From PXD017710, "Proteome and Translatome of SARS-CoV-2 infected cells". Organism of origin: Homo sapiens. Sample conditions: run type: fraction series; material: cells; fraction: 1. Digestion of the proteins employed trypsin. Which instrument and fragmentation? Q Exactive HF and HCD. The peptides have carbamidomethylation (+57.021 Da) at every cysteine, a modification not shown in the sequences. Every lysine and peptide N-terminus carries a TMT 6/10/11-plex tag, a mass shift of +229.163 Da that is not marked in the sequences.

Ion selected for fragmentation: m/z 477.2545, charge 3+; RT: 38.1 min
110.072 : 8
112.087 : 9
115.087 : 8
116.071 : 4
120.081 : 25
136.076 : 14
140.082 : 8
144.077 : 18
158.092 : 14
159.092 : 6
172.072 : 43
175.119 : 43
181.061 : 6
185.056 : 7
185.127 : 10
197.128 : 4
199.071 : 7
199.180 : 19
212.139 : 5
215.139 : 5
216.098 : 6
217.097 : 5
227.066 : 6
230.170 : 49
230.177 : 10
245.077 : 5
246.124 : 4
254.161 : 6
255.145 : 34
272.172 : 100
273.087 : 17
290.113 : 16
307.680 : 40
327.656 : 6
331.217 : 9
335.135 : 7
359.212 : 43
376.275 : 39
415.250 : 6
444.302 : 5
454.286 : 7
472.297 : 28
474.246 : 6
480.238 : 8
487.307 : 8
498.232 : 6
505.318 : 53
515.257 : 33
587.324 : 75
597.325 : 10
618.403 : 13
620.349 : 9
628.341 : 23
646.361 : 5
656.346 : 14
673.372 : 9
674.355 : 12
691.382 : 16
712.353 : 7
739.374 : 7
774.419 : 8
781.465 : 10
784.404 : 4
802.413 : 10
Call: ELDSQLNEPR, probability 0.99
PTMs: only the fixed ones; Precursor error: +0.4 ppm; Intensity explained: 52%; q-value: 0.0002; Residues the ladder does not order: N7-E8
Annotation: {"272.17": "y2", "587.32": "b3", "230.17": "intact tag", "175.12": "y1", "359.21": "b1", "255.15": "y2-NH3", "515.26": "y4", "472.30": "b2", "628.34": "y5", "158.09": "y1-NH3", "656.35": "b4-H2O", "674.36": "b4", "802.41": "b5", "112.09": "immonium R-NH3", "331.22": "a1", "774.42": "a5", "739.37": "y6-NH3", "454.29": "b2-H2O", "498.23": "y4-NH3", "254.16": "y2-H2O", "216.10": "int(SQ)", "444.30": "a2", "646.36": "a4", "784.40": "b5-H2O"}